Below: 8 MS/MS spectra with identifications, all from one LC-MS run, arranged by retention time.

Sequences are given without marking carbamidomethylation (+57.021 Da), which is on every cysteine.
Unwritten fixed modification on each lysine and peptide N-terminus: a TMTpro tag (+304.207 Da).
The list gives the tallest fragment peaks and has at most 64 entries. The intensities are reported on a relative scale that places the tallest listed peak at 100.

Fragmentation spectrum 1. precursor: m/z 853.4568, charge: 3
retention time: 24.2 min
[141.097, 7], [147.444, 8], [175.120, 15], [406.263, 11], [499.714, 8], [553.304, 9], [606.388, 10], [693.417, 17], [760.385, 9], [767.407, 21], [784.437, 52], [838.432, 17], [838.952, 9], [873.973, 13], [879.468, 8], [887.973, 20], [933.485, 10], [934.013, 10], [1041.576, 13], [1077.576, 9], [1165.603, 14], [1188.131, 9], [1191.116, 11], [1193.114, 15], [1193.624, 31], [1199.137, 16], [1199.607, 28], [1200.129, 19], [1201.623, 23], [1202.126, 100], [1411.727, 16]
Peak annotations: 175.120 is y1, 784.437 is y8, 1041.576 is y11, 1411.727 is y15, 933.485 is y19++, 406.263 is b1, 606.388 is b3, 693.417 is b4, 838.432 is b14++, 887.973 is b15++, 767.407 is y8-NH3, 553.304 is internal PPTSAV
Proposed sequence: TLSSPSNRPSGEASVPPTSAVGR
Probability: 0.90
Alternative assignments: -
Chemical formula: C101[13C]7H181N31[15N]2O38
Theoretical neutral mass: 2557.3421 Da
Precursor error: +2.5 ppm
Share of listed intensity explained: 38%
Residues whose order the peaks leave open: L2-S3, P5-R8, P9-E12, A13-S14, P16-G22

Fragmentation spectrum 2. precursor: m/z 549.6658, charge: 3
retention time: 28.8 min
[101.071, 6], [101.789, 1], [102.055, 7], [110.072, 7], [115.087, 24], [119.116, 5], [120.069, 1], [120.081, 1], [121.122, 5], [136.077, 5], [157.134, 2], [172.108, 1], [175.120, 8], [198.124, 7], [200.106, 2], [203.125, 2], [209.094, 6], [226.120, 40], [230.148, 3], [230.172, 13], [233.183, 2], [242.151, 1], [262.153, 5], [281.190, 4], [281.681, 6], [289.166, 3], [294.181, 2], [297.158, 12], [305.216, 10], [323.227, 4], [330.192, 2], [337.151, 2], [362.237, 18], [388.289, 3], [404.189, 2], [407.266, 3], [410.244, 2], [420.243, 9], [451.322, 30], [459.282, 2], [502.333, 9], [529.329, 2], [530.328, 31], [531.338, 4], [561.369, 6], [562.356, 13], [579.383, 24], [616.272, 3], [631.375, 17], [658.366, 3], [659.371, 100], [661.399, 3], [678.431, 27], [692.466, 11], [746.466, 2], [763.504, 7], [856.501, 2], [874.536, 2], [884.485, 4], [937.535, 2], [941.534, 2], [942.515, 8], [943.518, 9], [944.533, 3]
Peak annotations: 451.322 is y1, 579.383 is y2, 692.466 is y3, 763.504 is y4, 362.237 is b1, 530.328 is b3, 659.371 is b4, 884.485 is b6, 561.369 is y2-H2O, 562.356 is y2-NH3, 281.681 is y2-NH3++, 874.536 is y5-NH3, 502.333 is a3, 631.375 is a4, 198.124 is internal PQ-CO, 226.120 is internal PQ, 242.151 is internal LQ, 297.158 is internal PQA, 410.244 is internal PQAL, 101.071 is imm Q, 102.055 is imm E, 305.216 is intact tag
Proposed sequence: GPAEPQALQK
Probability: 0.99
Alternative assignments: -
Chemical formula: C61[13C]14H125N15[15N]4O21
Theoretical neutral mass: 1645.9649 Da
Precursor error: +6.5 ppm
Share of listed intensity explained: 65%
Residues whose order the peaks leave open: P2-A3, P5-Q6

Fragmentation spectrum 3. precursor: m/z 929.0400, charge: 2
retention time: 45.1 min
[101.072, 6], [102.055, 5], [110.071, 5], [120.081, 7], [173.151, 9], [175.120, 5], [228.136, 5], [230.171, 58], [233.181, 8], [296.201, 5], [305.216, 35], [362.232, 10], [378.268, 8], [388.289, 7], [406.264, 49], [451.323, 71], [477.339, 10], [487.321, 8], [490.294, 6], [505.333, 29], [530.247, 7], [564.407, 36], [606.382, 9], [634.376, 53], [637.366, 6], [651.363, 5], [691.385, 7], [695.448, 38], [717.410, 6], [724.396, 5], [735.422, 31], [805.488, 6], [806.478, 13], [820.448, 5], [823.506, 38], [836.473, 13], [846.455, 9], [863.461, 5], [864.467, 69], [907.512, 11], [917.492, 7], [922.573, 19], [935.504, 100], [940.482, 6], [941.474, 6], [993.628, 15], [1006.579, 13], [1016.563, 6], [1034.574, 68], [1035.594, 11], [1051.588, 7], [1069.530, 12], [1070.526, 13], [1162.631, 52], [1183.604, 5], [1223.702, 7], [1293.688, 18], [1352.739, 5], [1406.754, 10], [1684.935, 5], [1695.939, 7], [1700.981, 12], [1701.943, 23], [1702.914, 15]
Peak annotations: 451.323 is y1, 564.407 is y2, 695.448 is y3, 823.506 is y4, 922.573 is y5, 1223.702 is y8, 1352.739 is y9, 406.264 is b1, 505.333 is b2, 634.376 is b3, 735.422 is b4, 864.467 is b5, 935.504 is b6, 1034.574 is b7, 1162.631 is b8, 1406.754 is b10, 806.478 is y4-NH3, 487.321 is b2-H2O, 717.410 is b4-H2O, 846.455 is b5-H2O, 917.492 is b6-H2O, 1016.563 is b7-H2O, 378.268 is a1, 477.339 is a2, 606.382 is a3, 836.473 is a5, 907.512 is a6, 1006.579 is a7, 228.136 is internal VQ, 101.072 is imm Q, 102.055 is imm E, 305.216 is intact tag
Proposed sequence: TVETEAVQMLK
Probability: 0.99
Alternative assignments: -
Chemical formula: C69[13C]14H143N15[15N]4O25S
Theoretical neutral mass: 1856.0574 Da
Precursor error: +4.3 ppm
Share of listed intensity explained: 72%
Residues whose order the peaks leave open: none

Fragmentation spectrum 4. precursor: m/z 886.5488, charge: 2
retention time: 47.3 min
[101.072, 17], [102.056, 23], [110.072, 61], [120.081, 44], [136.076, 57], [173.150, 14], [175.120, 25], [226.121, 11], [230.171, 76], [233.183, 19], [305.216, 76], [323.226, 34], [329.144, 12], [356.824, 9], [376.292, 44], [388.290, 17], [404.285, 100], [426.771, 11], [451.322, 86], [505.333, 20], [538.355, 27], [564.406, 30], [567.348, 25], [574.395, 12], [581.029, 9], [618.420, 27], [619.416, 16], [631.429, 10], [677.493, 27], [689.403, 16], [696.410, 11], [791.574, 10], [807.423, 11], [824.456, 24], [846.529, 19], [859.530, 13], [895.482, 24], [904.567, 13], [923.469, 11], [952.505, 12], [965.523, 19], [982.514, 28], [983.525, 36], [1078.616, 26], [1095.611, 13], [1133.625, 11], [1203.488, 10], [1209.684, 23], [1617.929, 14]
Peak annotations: 451.322 is y1, 564.406 is y2, 677.493 is y3, 404.285 is b1, 567.348 is b2, 824.456 is b4, 895.482 is b5, 982.514 is b6, 1095.611 is b7, 807.423 is b4-NH3, 376.292 is a1, 329.144 is internal QEA, 101.072 is imm Q, 102.056 is imm E, 136.076 is imm Y, 305.216 is intact tag
Proposed sequence: VYQEASIILK
Probability: 0.99
Alternative assignments: -
Chemical formula: C70[13C]14H140N14[15N]4O22
Theoretical neutral mass: 1771.0741 Da
Precursor error: +5.1 ppm
Share of listed intensity explained: 46%
Residues whose order the peaks leave open: Q3-E4

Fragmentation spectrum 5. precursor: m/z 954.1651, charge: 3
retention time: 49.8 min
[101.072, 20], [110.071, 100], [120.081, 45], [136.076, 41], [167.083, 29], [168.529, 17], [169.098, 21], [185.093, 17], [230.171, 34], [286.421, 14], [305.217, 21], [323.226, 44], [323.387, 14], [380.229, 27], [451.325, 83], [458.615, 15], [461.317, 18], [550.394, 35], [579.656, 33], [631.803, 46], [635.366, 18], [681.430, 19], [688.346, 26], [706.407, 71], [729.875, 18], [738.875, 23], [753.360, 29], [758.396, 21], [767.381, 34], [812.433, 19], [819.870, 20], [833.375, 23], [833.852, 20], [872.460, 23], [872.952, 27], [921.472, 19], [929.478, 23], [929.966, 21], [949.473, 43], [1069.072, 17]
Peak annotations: 949.473 is b5, 631.803 is b8++, 688.346 is b9++, 738.875 is b10++, 767.381 is b11++, 872.460 is b13++, 929.478 is b14++, 729.875 is b10-H2O++, 921.472 is a5, 101.072 is imm Q, 110.071 is imm H, 136.076 is imm Y, 305.217 is intact tag
Proposed sequence: DTQYHPTDITGPLNLSDPSVSTVV
Probability: 0.90
Alternative assignments: -
Chemical formula: C119[13C]7H199N29[15N]2O44
Theoretical neutral mass: 2859.4463 Da
Precursor error: +9.5 ppm
Share of listed intensity explained: 37%
Residues whose order the peaks leave open: D1-H5, P6-D8, P12-L13, L15-V24

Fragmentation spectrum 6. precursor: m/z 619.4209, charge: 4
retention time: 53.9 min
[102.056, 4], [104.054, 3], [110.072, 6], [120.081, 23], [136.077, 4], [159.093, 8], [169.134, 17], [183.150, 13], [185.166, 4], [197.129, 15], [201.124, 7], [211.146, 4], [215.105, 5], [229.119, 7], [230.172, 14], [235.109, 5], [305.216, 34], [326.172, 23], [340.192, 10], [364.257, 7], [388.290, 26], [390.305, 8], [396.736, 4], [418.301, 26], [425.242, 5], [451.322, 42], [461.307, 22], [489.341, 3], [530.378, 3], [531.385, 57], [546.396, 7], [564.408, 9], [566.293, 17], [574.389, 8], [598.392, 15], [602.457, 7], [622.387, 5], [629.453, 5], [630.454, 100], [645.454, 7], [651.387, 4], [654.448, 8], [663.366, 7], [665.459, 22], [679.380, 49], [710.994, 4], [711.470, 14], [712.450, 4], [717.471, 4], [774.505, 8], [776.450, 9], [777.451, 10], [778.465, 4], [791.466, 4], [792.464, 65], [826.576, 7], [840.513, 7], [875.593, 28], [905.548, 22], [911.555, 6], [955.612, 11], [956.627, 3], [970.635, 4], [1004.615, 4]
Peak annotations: 451.322 is y1, 564.408 is y2, 665.459 is y3, 875.593 is y5, 654.448 is y6++, 710.994 is y7++, 418.301 is b1, 531.385 is b2, 630.454 is b3, 826.576 is b5, 955.612 is b6, 546.396 is y2-H2O, 390.305 is a1, 602.457 is a3, 326.172 is internal PVE, 425.242 is internal VPVE, 774.505 is internal EVIK, 970.635 is internal PVEVIK, 102.056 is imm E, 305.216 is intact tag
Proposed sequence: ILVPVEVIKPITLK
Probability: 0.99
Alternative assignments: -
Chemical formula: C100[13C]21H211N19[15N]6O27
Theoretical neutral mass: 2473.6433 Da
Precursor error: +4.5 ppm
Share of listed intensity explained: 46%
Residues whose order the peaks leave open: P4-V5, P10-I11

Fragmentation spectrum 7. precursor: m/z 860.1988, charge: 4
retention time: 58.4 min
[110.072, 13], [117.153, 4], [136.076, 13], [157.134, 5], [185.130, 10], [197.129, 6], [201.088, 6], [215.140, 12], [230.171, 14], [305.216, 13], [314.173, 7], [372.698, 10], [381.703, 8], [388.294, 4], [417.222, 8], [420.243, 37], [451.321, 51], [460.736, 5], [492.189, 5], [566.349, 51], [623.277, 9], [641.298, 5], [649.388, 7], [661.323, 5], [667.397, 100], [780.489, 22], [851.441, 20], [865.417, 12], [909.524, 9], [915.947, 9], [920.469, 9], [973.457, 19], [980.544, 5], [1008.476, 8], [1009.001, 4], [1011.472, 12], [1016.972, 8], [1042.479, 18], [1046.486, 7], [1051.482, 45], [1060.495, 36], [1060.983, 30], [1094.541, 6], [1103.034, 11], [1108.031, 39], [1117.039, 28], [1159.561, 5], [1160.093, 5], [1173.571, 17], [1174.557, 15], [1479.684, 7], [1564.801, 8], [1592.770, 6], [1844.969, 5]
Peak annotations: 451.321 is y1, 566.349 is y2, 667.397 is y3, 780.489 is y4, 909.524 is y5, 649.388 is y3-H2O, 1051.482 is b17-NH3++, 1108.031 is b18-NH3++, 157.134 is internal LA-CO, 185.130 is internal LA, 197.129 is internal TI-H2O, 201.088 is internal AE, 215.140 is internal TI, 314.173 is internal LAE, 110.072 is imm H, 136.076 is imm Y, 305.216 is intact tag
Proposed sequence: NGTTTACYFGTIHTDSSLILAEITDK
Probability: 0.90
Alternative assignments: -
Chemical formula: C138[13C]14H243N33[15N]4O50S
Theoretical neutral mass: 3436.7681 Da
Precursor error: -0.6 ppm
Share of listed intensity explained: 49%
Residues whose order the peaks leave open: N1-A21

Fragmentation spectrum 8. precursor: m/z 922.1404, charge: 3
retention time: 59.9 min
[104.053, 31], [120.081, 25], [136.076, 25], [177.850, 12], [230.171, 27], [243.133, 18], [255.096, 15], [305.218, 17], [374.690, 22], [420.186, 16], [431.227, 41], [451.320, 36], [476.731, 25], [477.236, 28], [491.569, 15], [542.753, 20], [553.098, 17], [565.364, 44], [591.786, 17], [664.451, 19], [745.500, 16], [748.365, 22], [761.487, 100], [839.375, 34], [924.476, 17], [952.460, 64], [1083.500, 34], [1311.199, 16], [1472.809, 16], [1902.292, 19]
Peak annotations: 451.320 is y1, 565.364 is y2, 761.487 is y4, 839.375 is b4, 952.460 is b5, 1083.500 is b6, 243.133 is internal LE, 104.053 is imm M, 136.076 is imm Y, 305.218 is intact tag
Proposed sequence: DQMCLMVADMLEYVPVNK
Probability: 0.90
Alternative assignments: -
Chemical formula: C108[13C]14H200N24[15N]4O35S4
Theoretical neutral mass: 2763.3965 Da
Precursor error: +1.0 ppm
Share of listed intensity explained: 50%
Residues whose order the peaks leave open: D1-C4, V7-V14, P15-V16

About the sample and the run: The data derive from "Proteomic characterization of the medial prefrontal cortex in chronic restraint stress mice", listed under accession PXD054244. The sample material stems from Mus musculus. Experimental condition: material: medial prefrontal cortex. Peptides were produced with trypsin as the protease. Measurements were performed with Orbitrap Fusion Lumos as the instrument.